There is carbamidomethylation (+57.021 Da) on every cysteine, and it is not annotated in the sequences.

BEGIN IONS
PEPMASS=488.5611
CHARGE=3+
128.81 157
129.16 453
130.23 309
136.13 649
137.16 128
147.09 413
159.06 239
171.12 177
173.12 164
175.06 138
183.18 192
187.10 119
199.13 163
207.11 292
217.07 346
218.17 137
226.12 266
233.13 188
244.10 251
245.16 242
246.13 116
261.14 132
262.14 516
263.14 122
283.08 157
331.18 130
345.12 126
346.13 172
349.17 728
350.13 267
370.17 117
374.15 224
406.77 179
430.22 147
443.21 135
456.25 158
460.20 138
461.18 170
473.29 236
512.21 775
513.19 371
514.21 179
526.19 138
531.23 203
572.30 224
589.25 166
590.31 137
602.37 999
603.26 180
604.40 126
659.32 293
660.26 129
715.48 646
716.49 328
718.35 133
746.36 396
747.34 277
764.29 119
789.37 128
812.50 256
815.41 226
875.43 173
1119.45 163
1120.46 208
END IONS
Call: TDKPFESFYSDK (confident, 99%)
Mods: none; Chemical formula: C67H94N14O23; Calculated monoisotopic mass: 1462.6616 Da; Intensity explained: 42%; Bonds covered: 9 of 11; Source protein: Homoaconitate hydratase family protein (Tery_2728, Q111B2); Protein positions: 254-265; Protein's organism: Trichodesmium erythraeum; Observed mass: 1462.661 Da; Order not shown by the fragments: T1-D2, P4-F5
Peaks accounted for: [(147.09, "y1 +K"), (262.14, "y2 +D"), (349.17, "y3 +S"), (175.06, "y3++"), (512.21, "y4 +Y"), (659.32, "y5 +F"), (746.36, "y6 +S"), (374.15, "y6++"), (875.43, "y7 +E"), (1119.45, "y9 +PF"), (217.07, "b2 +TD"), (345.12, "b3 +K"), (173.12, "b3++"), (589.25, "b5 +PF"), (718.35, "b6 +E"), (129.16, "y1-H2O"), (244.10, "y2-H2O"), (331.18, "y3-H2O"), (199.13, "b2-H2O"), (572.30, "b5-NH3"), (136.13, "Imm-Y"), (660.26, "y5 iso1")]

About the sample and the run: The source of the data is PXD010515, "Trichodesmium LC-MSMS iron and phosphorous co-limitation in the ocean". Origin (species): Trichodesmium erythraeum IMS101. Recorded for this sample: strain: IMS101. The peptides come from proteins digested with trypsin. Measurements were performed with Orbitrap Fusion as the instrument. Expect fragment mass errors of up to 0.5 m/z.